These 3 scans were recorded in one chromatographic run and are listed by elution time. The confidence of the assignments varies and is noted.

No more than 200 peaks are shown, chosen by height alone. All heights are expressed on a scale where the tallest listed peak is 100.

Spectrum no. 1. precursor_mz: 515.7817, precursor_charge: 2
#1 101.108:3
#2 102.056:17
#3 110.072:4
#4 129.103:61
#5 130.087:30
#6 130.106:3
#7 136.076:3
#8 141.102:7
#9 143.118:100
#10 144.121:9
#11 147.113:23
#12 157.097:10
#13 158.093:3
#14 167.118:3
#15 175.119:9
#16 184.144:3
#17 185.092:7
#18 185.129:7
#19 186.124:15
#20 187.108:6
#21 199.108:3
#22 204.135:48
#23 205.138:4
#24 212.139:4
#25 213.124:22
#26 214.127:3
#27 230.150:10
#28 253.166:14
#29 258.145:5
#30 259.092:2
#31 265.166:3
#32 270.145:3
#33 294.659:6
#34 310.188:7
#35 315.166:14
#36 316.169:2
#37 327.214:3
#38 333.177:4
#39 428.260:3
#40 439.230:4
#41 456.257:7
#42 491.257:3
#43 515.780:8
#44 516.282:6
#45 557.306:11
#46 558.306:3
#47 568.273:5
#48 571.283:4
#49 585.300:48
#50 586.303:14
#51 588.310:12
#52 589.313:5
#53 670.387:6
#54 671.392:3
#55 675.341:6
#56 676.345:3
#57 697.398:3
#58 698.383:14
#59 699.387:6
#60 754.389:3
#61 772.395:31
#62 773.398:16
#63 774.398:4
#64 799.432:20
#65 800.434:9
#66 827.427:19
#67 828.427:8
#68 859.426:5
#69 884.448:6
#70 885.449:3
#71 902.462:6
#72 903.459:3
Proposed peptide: [+57.0215]-LREEIEGK
ID confidence: moderate
Could also be: -
Fragment ions: a1 at 143.12, y1-H2O at 129.10, y2 at 204.14, b4 at 585.30, y1-NH3 at 130.09, y1 at 147.11, a6 at 799.43, b6 at 827.43, Imm-E at 102.06, y2-H2O at 186.12, b4 M+1 at 586.30, y3-H2O at 315.17, b5 at 698.38, a4 at 557.31, a6 M+1 at 800.43, a1 M+1 at 144.12, precursor(2+) at 515.78, b6 M+1 at 828.43, b3 at 456.26, b2-NH3 at 310.19, precursor(2+) M+1 at 516.28, b7 at 884.45, a5 at 670.39, b5 M+1 at 699.39, y2-NH3 at 187.11, b4-NH3 at 568.27, y3 at 333.18, y2 M+1 at 205.14, b3-NH3 at 439.23, a4 M+1 at 558.31, y1-H2O M+1 at 130.11, b2 at 327.21, b7 M+1 at 885.45, a3 at 428.26, Imm-K at 101.11, a5 M+1 at 671.39, y3-H2O M+1 at 316.17, int EE at 259.09

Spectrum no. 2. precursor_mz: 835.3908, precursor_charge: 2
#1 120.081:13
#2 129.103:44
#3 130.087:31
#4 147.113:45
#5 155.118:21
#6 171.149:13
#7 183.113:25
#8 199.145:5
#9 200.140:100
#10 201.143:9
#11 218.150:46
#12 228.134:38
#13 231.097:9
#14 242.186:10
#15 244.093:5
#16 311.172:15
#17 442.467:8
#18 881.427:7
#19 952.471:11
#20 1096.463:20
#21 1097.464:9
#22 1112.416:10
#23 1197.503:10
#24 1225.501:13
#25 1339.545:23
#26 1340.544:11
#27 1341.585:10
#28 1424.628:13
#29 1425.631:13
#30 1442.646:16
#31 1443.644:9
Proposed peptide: NLTEEMAGLDENIAK with a sodium ion in place of a proton (+21.982 Da) (unlocalised)
ID confidence: high
Could also be: -
Fragment ions: a2 at 200.14, y2 at 218.15, y1 at 147.11, y1-H2O at 129.10, b2 at 228.13, y1-NH3 at 130.09, b12 at 1339.55, b10 at 1096.46, y13 at 1442.65, b3-H2O at 311.17, y13-NH3 at 1425.63, b11 at 1225.50, y13-H2O at 1424.63, y9 at 952.47, b12 M+1 at 1340.54, a11 at 1197.50, y12 at 1341.59, y13 M+1 at 1443.64, a2 M+1 at 201.14, b10 M+1 at 1097.46, int TE at 231.10, y8 at 881.43, int EN at 244.09

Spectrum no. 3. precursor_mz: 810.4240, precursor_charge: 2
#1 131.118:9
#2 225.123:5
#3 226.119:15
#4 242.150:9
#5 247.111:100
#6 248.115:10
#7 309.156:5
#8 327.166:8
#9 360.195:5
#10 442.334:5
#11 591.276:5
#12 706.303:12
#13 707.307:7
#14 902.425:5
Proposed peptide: LQPQTTYDITVLPM
ID confidence: low
Could also be: -
Fragment ions: y2 at 247.11, int QP at 226.12, int PQTTYD at 706.30, y2 M+1 at 248.12, b2 at 242.15, int PQT at 327.17, int PQTTYD M+1 at 707.31, int PQT-H2O at 309.16, b2-NH3 at 225.12, int PQTTY at 591.28, y3 at 360.20

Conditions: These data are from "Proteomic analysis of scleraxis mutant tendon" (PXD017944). Species: Mus musculus. Sample conditions: material: plantaris tendon; genotype: wild type; treatment: mechanical overload; time: 14 days overload; extract: 4 M guanidine-HCl soluble fraction. The protease here was trypsin. The instrument used was Q Exactive.